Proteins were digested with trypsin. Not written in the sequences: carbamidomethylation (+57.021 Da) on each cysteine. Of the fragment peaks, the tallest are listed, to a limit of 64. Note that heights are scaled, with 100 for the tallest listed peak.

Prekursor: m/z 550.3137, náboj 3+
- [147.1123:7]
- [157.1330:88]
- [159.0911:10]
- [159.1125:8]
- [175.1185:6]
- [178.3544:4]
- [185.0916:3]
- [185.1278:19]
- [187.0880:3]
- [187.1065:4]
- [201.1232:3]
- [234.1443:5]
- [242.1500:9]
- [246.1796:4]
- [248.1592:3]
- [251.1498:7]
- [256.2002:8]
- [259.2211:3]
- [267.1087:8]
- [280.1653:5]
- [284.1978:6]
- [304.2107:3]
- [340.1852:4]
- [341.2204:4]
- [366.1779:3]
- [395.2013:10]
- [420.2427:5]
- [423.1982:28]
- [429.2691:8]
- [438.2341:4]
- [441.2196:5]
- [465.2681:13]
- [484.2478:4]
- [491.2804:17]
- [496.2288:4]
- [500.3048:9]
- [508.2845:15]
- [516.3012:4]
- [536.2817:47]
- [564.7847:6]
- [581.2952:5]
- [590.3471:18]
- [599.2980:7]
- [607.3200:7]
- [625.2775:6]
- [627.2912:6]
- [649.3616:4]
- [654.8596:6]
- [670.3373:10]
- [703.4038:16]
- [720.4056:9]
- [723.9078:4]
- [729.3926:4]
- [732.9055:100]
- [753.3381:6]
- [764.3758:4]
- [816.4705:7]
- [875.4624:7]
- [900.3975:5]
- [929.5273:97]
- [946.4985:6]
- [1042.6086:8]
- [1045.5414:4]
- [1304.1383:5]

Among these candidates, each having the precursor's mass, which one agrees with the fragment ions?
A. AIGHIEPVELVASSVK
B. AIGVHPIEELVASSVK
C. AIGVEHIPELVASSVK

The answer is AIGVEHIPELVASSVK, option C.

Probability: 99%
Peaks accounted for:
ion	m/z
y1	147.1123
a2	157.1330
int. SV-CO	159.1125
b2	185.1278
int. SV	187.1065
b3	242.1500
y2	246.1796
int. HI	251.1498
int. EH	267.1087
int. LVA	284.1978
int. IPE	340.1852
b4	341.2204
int. VEH	366.1779
y4	420.2427
int. GVEH	423.1982
y9++	465.2681
y5	491.2804
y6	590.3471
b6	607.3200
y12++	654.8596
b7	720.4056
y14-H2O++	723.9078
y14++	732.9055
y9	929.5273
b9	946.4985
y10	1042.6086